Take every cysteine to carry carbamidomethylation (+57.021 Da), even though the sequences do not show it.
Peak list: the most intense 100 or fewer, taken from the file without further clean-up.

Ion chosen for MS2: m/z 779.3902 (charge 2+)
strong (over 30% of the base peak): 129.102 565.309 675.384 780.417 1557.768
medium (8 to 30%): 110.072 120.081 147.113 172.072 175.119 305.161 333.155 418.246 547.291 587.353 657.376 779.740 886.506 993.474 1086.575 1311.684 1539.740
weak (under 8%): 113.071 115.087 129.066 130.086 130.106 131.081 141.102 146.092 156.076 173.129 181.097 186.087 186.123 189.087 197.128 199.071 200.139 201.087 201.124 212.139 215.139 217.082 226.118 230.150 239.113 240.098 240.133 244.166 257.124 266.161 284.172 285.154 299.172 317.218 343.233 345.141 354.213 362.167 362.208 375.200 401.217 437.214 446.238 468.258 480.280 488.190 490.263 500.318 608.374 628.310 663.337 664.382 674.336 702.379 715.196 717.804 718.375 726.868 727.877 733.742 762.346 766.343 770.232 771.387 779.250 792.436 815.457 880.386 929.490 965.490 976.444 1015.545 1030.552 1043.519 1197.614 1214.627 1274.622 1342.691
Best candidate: GNIETNHNLPPSHK (confidence 99%)
Modified residues: none; Calculated mass: 1556.7696 Da; Precursor error: -2.4 ppm; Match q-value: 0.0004; Protein: Isocitrate dehydrogenase [NAD] subunit gamma 1, mitochondrial (Idh3g, P70404); Species: Mus musculus; Precursor neutral mass: 1556.766 Da; Residues the ladder does not order: G1-N2, E4-T5, P11-S12
Peak assignments: y1 147.113 | y2 284.172 | y4 468.258 | y5 565.309 | y7 792.436 | y8 929.490 | y9 1043.519 | b2 172.072 | b3 285.154 | b7 766.343 | b8 880.386 | b9 993.474 | b12 1274.622 | y1-H2O 129.102 | y1-NH3 130.086 | y2-H2O 266.161 | y5-H2O 547.291 | y11-H2O++ 628.310 | b9-NH3 976.444 | prec 1557.768 | internal ETN 345.141 | imm. H 110.072 | y1-H2O M+1 130.106

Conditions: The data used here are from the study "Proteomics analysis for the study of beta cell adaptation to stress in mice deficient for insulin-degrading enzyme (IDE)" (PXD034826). Biological source: Mus musculus. Experimental condition: strain: NOD; material: pancreatic islets. The peptides come from proteins digested with trypsin. For these measurements the instrument was timsTOF. Processing: isotope clusters collapsed and converted to charge 1; other peaks left as measured.